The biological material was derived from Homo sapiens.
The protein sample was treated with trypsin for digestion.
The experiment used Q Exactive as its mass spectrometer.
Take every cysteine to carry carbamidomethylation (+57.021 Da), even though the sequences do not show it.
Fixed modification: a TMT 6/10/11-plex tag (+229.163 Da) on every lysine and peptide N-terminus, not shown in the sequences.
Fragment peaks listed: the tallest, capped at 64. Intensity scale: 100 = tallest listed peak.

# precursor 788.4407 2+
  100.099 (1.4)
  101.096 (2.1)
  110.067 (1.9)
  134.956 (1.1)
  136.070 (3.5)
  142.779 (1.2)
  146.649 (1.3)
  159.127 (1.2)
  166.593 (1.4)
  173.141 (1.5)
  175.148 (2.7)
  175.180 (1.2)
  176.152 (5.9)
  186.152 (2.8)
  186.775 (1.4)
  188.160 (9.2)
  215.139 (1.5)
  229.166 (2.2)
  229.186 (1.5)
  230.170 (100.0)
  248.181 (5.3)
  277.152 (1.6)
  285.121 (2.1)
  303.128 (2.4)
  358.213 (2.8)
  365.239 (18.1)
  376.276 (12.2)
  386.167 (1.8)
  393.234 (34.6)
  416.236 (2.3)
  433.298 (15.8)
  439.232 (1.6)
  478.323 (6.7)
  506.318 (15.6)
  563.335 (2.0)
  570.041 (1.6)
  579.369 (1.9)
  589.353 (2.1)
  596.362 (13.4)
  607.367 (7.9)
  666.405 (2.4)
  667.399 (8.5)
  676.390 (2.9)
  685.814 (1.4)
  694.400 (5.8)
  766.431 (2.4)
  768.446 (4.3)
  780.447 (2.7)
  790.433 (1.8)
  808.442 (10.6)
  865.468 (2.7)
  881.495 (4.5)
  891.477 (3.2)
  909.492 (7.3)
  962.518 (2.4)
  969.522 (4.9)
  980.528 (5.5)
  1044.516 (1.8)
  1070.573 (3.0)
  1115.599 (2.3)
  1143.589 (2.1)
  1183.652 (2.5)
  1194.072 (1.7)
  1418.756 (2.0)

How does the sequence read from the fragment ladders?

Precursor (2+) at m/z 788.4407: neutral mass 1574.867 Da.

Stepping through the y ions from the C-terminus, beginning from water plus a proton (19.018):
y1 376.276: +357.258 = K(+229.16)
y2 433.298: +57.022 = G
y3 596.362: +163.064 = Y
y4 667.399: +71.037 = A
y5 768.446: +101.047 = T
y7 969.522: +201.076 = maybe N + S; order not shown
y8 1070.573: +101.051 = T
y9 1183.652: +113.079 = L/I
From the final y ion to the full peptide (MH+): 392.22 = Y with the terminal +229.16

b ladder, read from the N-terminal end, beginning with a proton (1.007):
b1 393.234: +392.227 = Y with the terminal +229.16
b2 506.318: +113.084 = L/I
b3 607.367: +101.049 = T
b4 694.400: +87.033 = S
b5 808.442: +114.042 = N
b6 909.492: +101.050 = T
b7 980.528: +71.036 = A
b8 1143.589: +163.061 = Y
Remaining mass between the last b ion and MH+ - H2O: 414.27 = maybe G + K(+229.16); order not shown

Assigned peptide YLTSNTAYGK, theoretical mass 1574.871 Da. The mass differences alone cannot distinguish L from I.

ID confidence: 0.99
Assignments: 230.170: intact tag, 393.234: b1, 365.239: a1, 433.298: y2, 506.318: b2, 596.362: y3, 376.276: y1, 808.442: b5, 667.399: y4, 607.367: b3, 909.492: b6, 478.323: a2, 694.400: b4, 980.528: b7, 969.522: y7, 881.495: a6, 768.446: y5, 891.477: b6-H2O, 1070.573: y8, 676.390: b4-H2O, 865.468: y6-NH3, 780.447: a5, 1183.652: y9, 962.518: b7-H2O, 666.405: a4, 303.128: int(TSN), 1115.599: a8, 285.121: int(TSN-H2O), 1143.589: b8, 589.353: b3-H2O, 579.369: a3, 790.433: b5-H2O, 215.139: int(LT)